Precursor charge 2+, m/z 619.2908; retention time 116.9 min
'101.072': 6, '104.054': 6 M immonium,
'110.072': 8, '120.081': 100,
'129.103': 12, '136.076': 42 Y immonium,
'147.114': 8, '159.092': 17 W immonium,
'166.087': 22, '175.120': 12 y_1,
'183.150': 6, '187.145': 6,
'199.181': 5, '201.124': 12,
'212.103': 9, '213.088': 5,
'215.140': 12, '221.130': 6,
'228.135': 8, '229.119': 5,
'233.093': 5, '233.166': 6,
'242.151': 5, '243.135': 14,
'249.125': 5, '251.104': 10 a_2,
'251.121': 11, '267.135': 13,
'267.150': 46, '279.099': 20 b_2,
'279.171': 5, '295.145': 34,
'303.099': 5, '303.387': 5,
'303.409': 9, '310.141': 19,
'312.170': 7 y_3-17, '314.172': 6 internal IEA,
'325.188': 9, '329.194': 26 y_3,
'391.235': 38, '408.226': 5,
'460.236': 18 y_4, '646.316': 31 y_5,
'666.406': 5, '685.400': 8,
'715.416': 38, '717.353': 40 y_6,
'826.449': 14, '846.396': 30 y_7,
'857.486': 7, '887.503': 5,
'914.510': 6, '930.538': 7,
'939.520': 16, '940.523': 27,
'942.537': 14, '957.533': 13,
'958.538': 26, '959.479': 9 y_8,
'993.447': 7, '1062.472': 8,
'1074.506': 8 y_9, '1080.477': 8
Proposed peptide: YDIEAWMPGR
Certainty: 0.99
Alternative assignments: none in contention
PTMs: none; Calculated mass: 1236.5597 Da; Precursor mass error: +5.9 ppm; Matched intensity: 29%; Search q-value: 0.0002; Protein: serine--tRNA ligase (SerRS-m, Q9VF85); Taxon: Drosophila melanogaster; Precursor neutral mass: 1236.567 Da

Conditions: Origin (species): Drosophila melanogaster. Digestion enzyme: trypsin. Fragmentation was done with HCD.